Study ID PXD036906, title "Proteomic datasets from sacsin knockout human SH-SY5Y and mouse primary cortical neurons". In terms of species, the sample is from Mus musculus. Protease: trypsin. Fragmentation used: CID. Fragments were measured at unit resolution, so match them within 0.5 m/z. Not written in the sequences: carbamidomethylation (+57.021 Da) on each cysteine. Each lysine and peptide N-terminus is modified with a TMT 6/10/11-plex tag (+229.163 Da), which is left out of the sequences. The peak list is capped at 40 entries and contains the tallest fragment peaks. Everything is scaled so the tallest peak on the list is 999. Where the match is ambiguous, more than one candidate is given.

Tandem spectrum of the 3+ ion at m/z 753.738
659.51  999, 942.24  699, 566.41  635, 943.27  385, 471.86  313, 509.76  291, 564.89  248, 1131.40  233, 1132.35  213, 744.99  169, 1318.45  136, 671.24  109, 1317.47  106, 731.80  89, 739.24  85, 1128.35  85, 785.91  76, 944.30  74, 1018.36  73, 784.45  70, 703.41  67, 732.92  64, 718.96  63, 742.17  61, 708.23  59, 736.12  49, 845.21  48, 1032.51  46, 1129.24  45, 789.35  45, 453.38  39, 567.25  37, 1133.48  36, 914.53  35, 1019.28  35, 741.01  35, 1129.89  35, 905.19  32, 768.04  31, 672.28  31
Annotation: 671.24: y6, 845.21: y8 +SS, 942.24: y9 +P, 471.86: y9++, 1128.35: y10 +W, 564.89: y10++, 905.19: b6, 1018.36: b7 +L, 509.76: b7++, 1131.40: b8 +L, 566.41: b8++, 1317.47: b9 +W, 659.51: b9++, 785.91: b12-H2O++, 672.28: y6 M+1, 943.27: y9 M+1, 1019.28: b7 M+1, 1129.24: y10 M+1
Peptide: TALCTELLWPSSPASLQR
Chance of being right: 90%
Modified residues: only the fixed ones
Elemental formula: C97[13C]4H164N25[15N]O30S
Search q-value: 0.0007
Protein match: Ankyrin repeat domain 50 (Ankrd50, F7BE84)
Protein positions: 47-64
Organism: Mus musculus